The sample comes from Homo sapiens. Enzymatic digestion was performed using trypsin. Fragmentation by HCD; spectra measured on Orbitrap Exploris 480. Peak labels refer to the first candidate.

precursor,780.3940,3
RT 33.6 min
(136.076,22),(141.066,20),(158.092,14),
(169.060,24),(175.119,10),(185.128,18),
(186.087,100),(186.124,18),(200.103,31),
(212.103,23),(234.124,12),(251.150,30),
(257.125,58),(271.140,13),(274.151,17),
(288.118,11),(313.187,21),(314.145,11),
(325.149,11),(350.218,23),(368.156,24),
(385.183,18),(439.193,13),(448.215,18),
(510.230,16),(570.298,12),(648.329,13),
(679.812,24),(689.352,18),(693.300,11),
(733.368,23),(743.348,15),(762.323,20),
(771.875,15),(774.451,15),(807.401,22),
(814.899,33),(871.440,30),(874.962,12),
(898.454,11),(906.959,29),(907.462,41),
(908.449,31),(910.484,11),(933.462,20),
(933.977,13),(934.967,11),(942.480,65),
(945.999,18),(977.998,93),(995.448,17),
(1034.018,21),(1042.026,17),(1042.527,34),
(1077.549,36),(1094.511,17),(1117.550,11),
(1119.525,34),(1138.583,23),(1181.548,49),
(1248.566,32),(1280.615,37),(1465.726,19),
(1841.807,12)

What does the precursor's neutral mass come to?
2338.160 Da, calculated as (m/z − 1.00728) × 3.

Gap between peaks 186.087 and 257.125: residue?
The gap amounts to 71.038; the matching residue is alanine (A) at residue mass 71.037.

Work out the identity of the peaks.
136.076 imm. Y, 158.092 a2, 169.060 b2-NH3, 185.128 internal-AL, 186.087 b2, 200.103 internal-AQ, 257.125 b3, 271.140 internal-AQA, 288.118 internal-DAT, 314.145 internal-NAQ, 368.156 b4-NH3, 385.183 b4, 439.193 b5-NH3, 510.230 b6-NH3, 733.368 y13^2, 807.401 y7, 814.899 y14^2, 871.440 y15^2, 874.962 y16-CH4SO^2, 898.454 y16-NH3^2, 906.959 y16^2, 907.462 y16^2 M+1, 908.449 y8, 910.484 y17-CH4SO^2, 942.480 y17^2, 945.999 y18-CH4SO^2, 977.998 y18^2, 1042.026 y19^2, 1042.527 b10-NH3, 1077.549 y20^2, 1094.511 y10, 1117.550 y11-CH4SO, 1181.548 y11, 1280.615 y12, 1465.726 y13

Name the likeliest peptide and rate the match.
1) ANAQAAALYK(+57.02)VSDATGQM(+15.99)NLTK, probability 90%

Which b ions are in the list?
b2, b3 and b4.